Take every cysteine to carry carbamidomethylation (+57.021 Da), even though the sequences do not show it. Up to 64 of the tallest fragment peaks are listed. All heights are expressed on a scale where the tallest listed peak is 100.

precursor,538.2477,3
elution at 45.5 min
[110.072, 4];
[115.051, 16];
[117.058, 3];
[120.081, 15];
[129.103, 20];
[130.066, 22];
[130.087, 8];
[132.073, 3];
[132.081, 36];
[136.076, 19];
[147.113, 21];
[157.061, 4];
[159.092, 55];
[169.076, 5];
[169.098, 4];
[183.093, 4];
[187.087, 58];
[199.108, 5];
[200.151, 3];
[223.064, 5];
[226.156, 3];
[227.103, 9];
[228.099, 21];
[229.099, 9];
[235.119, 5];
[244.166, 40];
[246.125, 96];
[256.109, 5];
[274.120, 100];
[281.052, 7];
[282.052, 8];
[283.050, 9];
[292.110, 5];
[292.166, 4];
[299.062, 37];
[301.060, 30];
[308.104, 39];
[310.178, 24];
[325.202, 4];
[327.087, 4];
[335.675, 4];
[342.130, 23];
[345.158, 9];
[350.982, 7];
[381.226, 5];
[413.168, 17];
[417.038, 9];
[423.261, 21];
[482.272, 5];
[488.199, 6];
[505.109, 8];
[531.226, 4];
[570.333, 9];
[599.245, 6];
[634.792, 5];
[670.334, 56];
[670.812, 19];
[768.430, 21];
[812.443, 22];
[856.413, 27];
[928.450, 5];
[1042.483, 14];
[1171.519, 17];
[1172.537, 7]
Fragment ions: Imm-H 110.07 | y1-H2O 129.10 | y1-NH3 130.09 | y1 147.11 | Imm-W 159.09 | internal-AP 169.10 | internal-PE-CO 199.11 | y2-H2O 226.16 | internal-PE 227.10 | internal-HP 235.12 | y2 244.17 | a2 246.13 | b2-H2O 256.11 | b2 274.12 | y6++ 335.68 | internal-PED 342.13 | b3 345.16 | y3 381.23 | internal-APED 413.17 | y4 482.27 | internal-PEDAW 599.25 | y11++ 634.79 | y6 670.33 | y7 856.41 | y9 1042.48 | y10 1171.52
Match: SWAPEDAWMGTHPK
ID confidence: very strong, 99%
Modifications: none | Calculated mass: 1611.7140 Da | Intensity explained: 51% | Protein match: tRNA-splicing endonuclease subunit Sen15 (TSEN15, Q8WW01) | Neutral mass: 1611.721 Da | Residues the ladder does not order: S1-W2, D6-A7, M9-G10

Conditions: Organism: Homo sapiens. Precursor fragmentation: HCD.